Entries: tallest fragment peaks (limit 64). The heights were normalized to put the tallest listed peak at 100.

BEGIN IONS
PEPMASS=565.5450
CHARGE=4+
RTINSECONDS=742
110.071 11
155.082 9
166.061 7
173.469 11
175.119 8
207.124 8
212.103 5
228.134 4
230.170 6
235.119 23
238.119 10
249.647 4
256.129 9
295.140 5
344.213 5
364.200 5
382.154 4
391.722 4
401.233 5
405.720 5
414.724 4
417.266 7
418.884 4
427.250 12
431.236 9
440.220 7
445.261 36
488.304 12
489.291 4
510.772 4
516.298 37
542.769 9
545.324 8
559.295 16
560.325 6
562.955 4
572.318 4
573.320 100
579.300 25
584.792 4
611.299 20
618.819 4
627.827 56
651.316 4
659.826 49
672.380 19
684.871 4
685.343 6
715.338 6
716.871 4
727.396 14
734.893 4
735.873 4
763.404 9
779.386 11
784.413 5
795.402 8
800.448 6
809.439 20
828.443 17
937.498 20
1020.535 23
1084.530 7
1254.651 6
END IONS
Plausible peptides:
1) (+229.16)-GGTAGPGTLPHM(+15.99)QHLQQQR 0.99
Mods: a TMT 6/10/11-plex tag on the N-terminus and oxidation on M12
Molecular formula: C92[13C]4H156N31[15N]O29S
Calculated mass: 2258.1541 Da
Error: -1.4 ppm
Intensity explained: 85%
Bond coverage: 16 of 18
Taxon: Chaetomium thermophilum
Precursor neutral mass: 2258.151 Da
Residues whose order the peaks leave open: G1-G2
Identified fragments: 175.119 [y1], 431.236 [y3], 559.295 [y4], 672.380 [y5], 809.439 [y6], 937.498 [y7], 1084.530 [y8], 542.769 [y8^2+], 611.299 [y9^2+], 659.826 [y10^2+], 440.220 [y10^3+], 795.402 [y13^2+], 562.955 [y14^3+], 344.213 [b2], 445.261 [b3], 516.298 [b4], 573.320 [b5], 727.396 [b7], 828.443 [b8], 1020.535 [y8-CH4SO], 510.772 [y8-CH4SO^2+], 579.300 [y9-CH4SO^2+], 1254.651 [y10-CH4SO], 627.827 [y10-CH4SO^2+], 651.316 [y10-NH3^2+], 763.404 [y13-CH4SO^2+], 427.250 [b3-H2O], 716.871 [b13-H2O^2+], 417.266 [a3], 488.304 [a4], 545.324 [a5], 800.448 [a8], 155.082 [internal GP], 207.124 [internal PH-CO], 212.103 [internal GPG], 235.119 [internal PH], 238.119 [internal PGT-H2O], 256.129 [internal PGT], 382.154 [internal PHM(+15.99)], 110.071 [immonium H], 230.170 [tag ion]

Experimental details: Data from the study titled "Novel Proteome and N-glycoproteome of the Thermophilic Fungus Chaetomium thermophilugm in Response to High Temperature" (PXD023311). Taxon: Thermochaetoides thermophila. Conditions of this sample: strain: CGMCC 3.17990; material: mycelium; medium: CCM medium; time: 3 days growth; temperature: 30, 50 and 55 °C mixed in one TMT set; fraction: 1. The proteins were cleaved with trypsin. Acquisition details: instrument Q Exactive Plus, fragmentation HCD.